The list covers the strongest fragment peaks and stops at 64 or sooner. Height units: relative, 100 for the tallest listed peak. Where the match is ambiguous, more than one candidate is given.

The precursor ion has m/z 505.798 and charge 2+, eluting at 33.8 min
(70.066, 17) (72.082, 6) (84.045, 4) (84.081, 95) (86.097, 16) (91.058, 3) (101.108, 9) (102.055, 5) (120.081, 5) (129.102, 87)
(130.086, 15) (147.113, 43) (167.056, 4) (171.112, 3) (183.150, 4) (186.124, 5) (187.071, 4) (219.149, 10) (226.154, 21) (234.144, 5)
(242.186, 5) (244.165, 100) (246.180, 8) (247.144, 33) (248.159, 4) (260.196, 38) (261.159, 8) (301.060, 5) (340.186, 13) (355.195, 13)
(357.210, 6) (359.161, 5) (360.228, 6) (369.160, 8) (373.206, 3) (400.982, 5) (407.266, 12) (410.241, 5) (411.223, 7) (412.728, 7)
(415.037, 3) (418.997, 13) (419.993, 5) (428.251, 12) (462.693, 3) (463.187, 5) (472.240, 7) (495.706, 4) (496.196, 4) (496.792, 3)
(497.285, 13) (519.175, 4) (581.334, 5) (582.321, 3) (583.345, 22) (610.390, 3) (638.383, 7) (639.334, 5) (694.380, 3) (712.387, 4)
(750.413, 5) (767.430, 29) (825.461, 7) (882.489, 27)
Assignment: KGLEPIEPK
Est. probability: 99%
Other possibilities: nothing close
Modified residues: none
Chemical formula: C46H79N11O14
Bonds covered: 7 of 8
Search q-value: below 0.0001
Source protein: Citrate synthase (BATR1942_12355, A0ABM5LZZ4)
Position in protein: 139-147
Species: Bacillus atrophaeus
Measured neutral mass: 1009.581 Da
Order not shown by the fragments: P5-I6
Matched peaks: 147.113 y1, 244.165 y2, 373.206 y3, 583.345 y5, 712.387 y6, 825.461 y7, 882.489 y8, 186.124 b2, 428.251 b4, 638.383 b6, 767.430 b7, 129.102 y1-H2O, 130.086 y1-NH3, 226.154 y2-H2O, 355.195 y3-H2O, 694.380 y6-H2O, 410.241 b4-H2O, 411.223 b4-NH3, 750.413 b7-NH3, 101.108 a1, 610.390 a6, 496.792 precursor-H2O++, 497.285 precursor-NH3++, 171.112 GL internal, 340.186 LEP internal, 70.066 immonium P, 84.045 immonium E-H2O, 84.081 immonium K-NH3, 86.097 immonium L/I, 102.055 immonium E

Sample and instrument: The origin of the sample is Bacillus atrophaeus ATCC 9372. Conditions of this sample: strain: ATCC 9372; material: spores; extract: SDS-PAGE single band, trypsin digest. Proteolysis: trypsin. Spectra were acquired on Q Exactive HF.